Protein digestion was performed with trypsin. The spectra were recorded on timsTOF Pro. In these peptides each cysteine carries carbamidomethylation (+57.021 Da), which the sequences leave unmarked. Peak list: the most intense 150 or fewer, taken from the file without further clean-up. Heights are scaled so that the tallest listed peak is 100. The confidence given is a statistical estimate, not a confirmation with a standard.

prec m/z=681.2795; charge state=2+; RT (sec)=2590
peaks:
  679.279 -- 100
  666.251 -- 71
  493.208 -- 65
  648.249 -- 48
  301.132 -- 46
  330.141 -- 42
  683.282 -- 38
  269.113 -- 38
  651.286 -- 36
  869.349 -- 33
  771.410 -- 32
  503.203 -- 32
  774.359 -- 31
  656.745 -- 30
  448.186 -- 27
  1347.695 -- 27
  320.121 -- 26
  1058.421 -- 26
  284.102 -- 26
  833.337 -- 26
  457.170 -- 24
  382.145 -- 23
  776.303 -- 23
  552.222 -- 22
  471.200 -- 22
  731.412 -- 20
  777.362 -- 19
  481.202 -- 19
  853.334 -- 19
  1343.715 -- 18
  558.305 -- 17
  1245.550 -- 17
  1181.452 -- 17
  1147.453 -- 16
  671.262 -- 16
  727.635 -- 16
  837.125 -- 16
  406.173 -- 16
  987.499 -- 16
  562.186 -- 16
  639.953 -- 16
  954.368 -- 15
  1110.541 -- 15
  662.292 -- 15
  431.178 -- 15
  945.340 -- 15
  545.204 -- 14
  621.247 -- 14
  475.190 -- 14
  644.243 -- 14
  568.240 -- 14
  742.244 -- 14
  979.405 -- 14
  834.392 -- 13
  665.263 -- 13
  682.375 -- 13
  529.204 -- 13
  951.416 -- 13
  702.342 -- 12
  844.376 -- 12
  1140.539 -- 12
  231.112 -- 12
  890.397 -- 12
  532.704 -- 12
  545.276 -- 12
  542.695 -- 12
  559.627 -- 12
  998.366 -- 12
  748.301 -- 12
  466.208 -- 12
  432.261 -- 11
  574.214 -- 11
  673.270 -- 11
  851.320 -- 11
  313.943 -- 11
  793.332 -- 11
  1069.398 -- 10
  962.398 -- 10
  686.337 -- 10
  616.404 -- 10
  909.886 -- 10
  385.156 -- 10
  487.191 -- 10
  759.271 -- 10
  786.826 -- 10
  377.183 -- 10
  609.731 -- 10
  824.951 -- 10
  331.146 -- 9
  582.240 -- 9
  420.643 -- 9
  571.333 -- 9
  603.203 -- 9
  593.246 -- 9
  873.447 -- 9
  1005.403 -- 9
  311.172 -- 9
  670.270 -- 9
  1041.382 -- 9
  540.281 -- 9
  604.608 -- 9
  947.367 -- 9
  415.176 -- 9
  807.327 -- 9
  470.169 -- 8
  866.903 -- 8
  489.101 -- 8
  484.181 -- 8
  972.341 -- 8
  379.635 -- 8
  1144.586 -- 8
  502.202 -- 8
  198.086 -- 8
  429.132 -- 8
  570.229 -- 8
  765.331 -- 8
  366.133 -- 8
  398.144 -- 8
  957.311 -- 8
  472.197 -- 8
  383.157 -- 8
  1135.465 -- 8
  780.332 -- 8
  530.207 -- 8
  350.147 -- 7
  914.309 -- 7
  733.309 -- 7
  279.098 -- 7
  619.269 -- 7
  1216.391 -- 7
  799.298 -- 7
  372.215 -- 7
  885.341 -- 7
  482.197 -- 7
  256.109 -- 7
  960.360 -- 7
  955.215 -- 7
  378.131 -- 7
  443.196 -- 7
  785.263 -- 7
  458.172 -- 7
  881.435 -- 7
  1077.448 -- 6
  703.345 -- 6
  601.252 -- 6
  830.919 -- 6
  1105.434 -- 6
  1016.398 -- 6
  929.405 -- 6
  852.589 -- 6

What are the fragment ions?
269.113: y2; 330.141: b3; 331.146: b3 13C; 366.133: y3-NH3; 383.157: y3; 406.173: int(NQY); 475.190: b4-H2O; 493.208: b4; 502.202: int(NWNS); 601.252: int(WNWN); 651.286: a5; 665.263: y5-H2O; 666.251: y5-NH3; 679.279: b5; 683.282: y5; 765.331: a6; 776.303: b6-NH3; 793.332: b6; 869.349: y6; 951.416: a7; 962.398: b7-NH3; 979.405: b7

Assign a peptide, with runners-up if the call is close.
SNQYWNWNSY
Probability correct: 99%
Competing matches: none